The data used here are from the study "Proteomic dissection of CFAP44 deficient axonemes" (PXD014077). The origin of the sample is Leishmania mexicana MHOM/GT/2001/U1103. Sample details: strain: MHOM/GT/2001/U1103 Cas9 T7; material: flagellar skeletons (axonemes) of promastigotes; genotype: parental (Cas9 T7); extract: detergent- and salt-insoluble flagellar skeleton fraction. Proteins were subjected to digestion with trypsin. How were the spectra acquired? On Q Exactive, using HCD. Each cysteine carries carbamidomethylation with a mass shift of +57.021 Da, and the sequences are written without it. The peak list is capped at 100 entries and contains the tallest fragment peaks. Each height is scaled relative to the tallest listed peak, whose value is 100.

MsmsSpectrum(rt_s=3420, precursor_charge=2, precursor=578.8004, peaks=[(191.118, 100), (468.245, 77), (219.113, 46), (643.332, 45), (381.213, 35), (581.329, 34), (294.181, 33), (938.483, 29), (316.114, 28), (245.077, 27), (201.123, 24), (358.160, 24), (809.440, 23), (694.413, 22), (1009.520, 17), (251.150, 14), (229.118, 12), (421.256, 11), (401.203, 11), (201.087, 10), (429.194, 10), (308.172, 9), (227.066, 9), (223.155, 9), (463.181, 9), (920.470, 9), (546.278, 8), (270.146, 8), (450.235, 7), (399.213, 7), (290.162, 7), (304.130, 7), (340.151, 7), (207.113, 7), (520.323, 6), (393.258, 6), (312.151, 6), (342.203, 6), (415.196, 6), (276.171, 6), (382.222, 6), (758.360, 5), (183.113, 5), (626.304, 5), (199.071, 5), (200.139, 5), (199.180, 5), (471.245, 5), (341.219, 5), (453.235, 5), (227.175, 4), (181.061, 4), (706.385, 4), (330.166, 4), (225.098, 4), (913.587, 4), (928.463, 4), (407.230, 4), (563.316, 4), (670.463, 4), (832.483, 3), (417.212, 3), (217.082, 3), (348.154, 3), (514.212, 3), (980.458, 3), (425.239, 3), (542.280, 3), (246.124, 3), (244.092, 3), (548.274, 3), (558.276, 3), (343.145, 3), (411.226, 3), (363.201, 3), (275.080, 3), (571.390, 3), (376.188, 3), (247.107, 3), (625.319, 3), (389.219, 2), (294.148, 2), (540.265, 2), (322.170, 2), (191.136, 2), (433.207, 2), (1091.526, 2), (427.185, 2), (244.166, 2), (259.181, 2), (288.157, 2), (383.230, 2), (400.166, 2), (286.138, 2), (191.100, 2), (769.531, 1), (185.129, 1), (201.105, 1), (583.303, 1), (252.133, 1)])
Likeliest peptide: FAEDIISSFK
Assignment confidence: 0.99
Monoisotopic mass: 1155.5812 Da | Mass error: +4.4 ppm | Share of listed intensity explained: 67% | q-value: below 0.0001 | Source protein: Kinesin motor domain-containing protein (LMXM_36_5150, E9ATU9) | Protein's organism: Leishmania mexicana | Residues whose order the peaks leave open: F9-K10
Peak assignments:
- int(IS-H2O), 183.113
- a2, 191.118
- int(II-CO), 199.180
- int(AE), 201.087
- b2-H2O, 201.105
- int(IS), 201.123
- int(ED-CO), 217.082
- b2, 219.113
- int(ED-H2O), 227.066
- int(II), 227.175
- int(DI), 229.118
- int(ED), 245.077
- int(ISS-H2O), 270.146
- y2-H2O, 276.171
- int(ISS), 288.157
- y2, 294.181
- int(AED), 316.114
- int(EDI-H2O), 340.151
- int(DII), 342.203
- b3, 348.154
- int(EDI), 358.160
- y3-H2O, 363.201
- y3, 381.213
- y4-H2O, 450.235
- b4, 463.181
- y4, 468.245
- int(EDII), 471.245
- y5-H2O, 563.316
- y5, 581.329
- y6, 694.413
- y7, 809.440
- y8-H2O, 920.470
- y8, 938.483
- y9, 1009.520